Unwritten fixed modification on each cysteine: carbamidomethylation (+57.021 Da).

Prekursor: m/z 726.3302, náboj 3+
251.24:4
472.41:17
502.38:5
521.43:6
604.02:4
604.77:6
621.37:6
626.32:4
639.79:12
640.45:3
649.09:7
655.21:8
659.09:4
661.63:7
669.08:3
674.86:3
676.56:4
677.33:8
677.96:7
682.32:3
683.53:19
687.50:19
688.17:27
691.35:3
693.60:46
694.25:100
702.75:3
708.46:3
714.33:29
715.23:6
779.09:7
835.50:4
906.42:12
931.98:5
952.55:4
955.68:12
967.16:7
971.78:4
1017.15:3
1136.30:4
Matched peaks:
  251.24 b2
  472.41 b8-H3PO4 2+
  502.38 y5
  621.37 b5
  639.79 b11-H2O 2+
  649.09 b11 2+
  683.53 b12-H3PO4 2+
  693.60 precursor-H3PO4 3+
  714.33 y7
  715.23 y7 M+1
  779.09 y14 2+
  835.50 y15 2+
  952.55 y9
  967.16 b18-H3PO4 2+
Suggested sequence: HLQEIPRS[+79.9663]PSAS[+79.9663]PDNGIAK - 0.70; alternatively HLQEIPRS[+79.9663]PS[+79.9663]ASPDNGIAK - 0.25

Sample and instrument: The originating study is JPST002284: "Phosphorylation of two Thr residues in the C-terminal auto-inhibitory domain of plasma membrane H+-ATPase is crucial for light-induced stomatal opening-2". The sample analysed here came from Arabidopsis thaliana. Phosphoproteome analysis of Arabidopsis guard cell protoplasts from wild type and phot1-5 phot2-1 mutant, kept under red light with or without a blue light pulse. The aim is to find which H+-ATPase sites are phosphorylated in response to blue light in a phototropin-dependent way. Experimental condition: material: guard cell protoplasts; extract: phosphopeptide enrichment (HAMMOC titania). The protein sample was treated with trypsin for digestion. Note that the instrument was LTQ Orbitrap. Fragment m/z values are accurate only to about 0.5.